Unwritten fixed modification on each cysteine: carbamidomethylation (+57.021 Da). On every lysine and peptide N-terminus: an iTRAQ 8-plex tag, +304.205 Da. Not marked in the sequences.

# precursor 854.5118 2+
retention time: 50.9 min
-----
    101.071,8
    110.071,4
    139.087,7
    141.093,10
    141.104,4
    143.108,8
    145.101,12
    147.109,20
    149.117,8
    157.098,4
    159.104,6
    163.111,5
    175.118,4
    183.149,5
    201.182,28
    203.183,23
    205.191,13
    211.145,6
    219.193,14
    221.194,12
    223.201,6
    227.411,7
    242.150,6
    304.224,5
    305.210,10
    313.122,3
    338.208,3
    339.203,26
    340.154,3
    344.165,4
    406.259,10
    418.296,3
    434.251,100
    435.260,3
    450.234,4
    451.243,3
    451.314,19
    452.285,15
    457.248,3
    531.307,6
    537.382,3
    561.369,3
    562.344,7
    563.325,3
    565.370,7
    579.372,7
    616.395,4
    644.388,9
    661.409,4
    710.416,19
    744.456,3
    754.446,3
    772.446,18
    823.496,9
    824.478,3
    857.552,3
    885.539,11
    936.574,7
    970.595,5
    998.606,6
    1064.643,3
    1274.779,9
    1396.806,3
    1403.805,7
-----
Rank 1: EPLQLLMQK
Match probability: 0.99
Runners-up: none in contention
Modified residues: only the fixed ones; Theoretical neutral mass: 1707.0214 Da; Precursor mass error: -7.2 ppm; Explained intensity: 54%; Cleavages seen: 8 of 8; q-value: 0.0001; Neutral mass: 1707.009 Da; Order not shown by the fragments: none
Interpreted peaks: [(434.251, "b1"), (339.203, "int PLQ"), (710.416, "y3"), (451.314, "y1"), (772.446, "b4"), (452.285, "int PLQL"), (885.539, "b5"), (406.259, "a1"), (305.210, "cleaved tag"), (1274.779, "y8"), (644.388, "b3"), (823.496, "y4"), (101.071, "imm. Q"), (562.344, "y2-NH3"), (936.574, "y5"), (565.370, "int PLQLL"), (579.372, "y2"), (242.150, "int LQ"), (998.606, "b6"), (531.307, "b2"), (616.395, "a3"), (754.446, "b4-H2O"), (1064.643, "y6"), (744.456, "a4")]

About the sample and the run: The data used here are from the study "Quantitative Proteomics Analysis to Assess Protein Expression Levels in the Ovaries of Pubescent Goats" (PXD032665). The material is from Capra hircus. The sample: strain: Anhui white goat; material: ovary; itraq mix: prepubertal and pubertal ovaries. Proteolysis was carried out with trypsin. The data come from Q Exactive HF.